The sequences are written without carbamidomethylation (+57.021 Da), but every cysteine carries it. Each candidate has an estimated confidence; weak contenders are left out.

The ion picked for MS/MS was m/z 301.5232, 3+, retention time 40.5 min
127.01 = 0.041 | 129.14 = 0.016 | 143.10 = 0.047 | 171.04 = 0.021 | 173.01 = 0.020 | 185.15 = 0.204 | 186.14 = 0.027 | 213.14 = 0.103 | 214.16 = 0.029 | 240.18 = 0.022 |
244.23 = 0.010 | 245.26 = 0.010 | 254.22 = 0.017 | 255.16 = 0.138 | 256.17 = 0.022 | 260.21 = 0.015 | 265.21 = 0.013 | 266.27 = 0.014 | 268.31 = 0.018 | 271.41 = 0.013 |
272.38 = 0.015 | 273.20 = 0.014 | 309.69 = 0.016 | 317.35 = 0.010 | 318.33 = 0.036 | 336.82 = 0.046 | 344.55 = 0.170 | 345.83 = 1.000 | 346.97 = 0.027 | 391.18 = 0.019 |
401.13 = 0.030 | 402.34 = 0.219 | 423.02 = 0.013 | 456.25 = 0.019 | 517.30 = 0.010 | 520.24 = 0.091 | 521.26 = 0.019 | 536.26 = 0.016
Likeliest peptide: VIGIDHIK[+8.0142]
Posterior probability: 98%
Formula: C35[13C]6H71N9[15N]2O11
Calculated mass: 901.5477 Da
Precursor mass error: +0.1 ppm
Matched intensity: 67%
Cleavages seen: 4 of 7
Taxon: Homo sapiens
Observed mass: 901.548 Da
Fragment assignments:
a2	185.15
b2	213.14
b6++	318.33
y6-H2O++	336.82
y6++	345.83
y7++	402.34
y4	520.24
y4 13C	521.26

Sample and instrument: The sample analysed here came from Homo sapiens. Sample details: strain: RPE-1; material: cell lysate; extract: GFP nanotrap immunoprecipitation; silac channels: GFP (light), GFP-SNX3 (medium), GFP-SNX12 (heavy). Enzymatic digestion was performed using trypsin. Fragment spectra were generated by CID and measured on LTQ Orbitrap Velos. Fragment tolerance: 0.5 m/z.